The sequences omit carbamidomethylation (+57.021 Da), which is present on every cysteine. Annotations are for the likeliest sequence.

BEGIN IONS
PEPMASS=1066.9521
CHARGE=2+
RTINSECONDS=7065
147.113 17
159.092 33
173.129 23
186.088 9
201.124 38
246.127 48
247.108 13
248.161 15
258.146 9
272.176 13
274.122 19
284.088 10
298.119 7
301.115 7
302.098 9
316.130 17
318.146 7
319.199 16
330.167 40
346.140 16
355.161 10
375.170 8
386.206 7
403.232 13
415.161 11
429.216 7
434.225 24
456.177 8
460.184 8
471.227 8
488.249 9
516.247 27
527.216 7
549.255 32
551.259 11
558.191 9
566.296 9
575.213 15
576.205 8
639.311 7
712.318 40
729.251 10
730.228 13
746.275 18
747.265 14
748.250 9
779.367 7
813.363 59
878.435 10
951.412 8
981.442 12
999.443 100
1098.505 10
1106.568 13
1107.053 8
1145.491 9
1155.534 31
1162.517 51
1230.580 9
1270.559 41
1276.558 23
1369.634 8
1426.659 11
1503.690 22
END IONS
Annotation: y1 +K at 147.113, y3 +QQ at 403.232, y4 +Y at 566.296, b2 +CI at 274.122, b3 +T at 375.170, y2-NH3 at 258.146, y3-NH3 at 386.206, a2 at 246.127, immonium W at 159.092
Proposed peptides:
1. CITSTDIDDDMNWYQQK | likely

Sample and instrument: The digestion used trypsin. How were the spectra acquired? On Q Exactive HF, using HCD.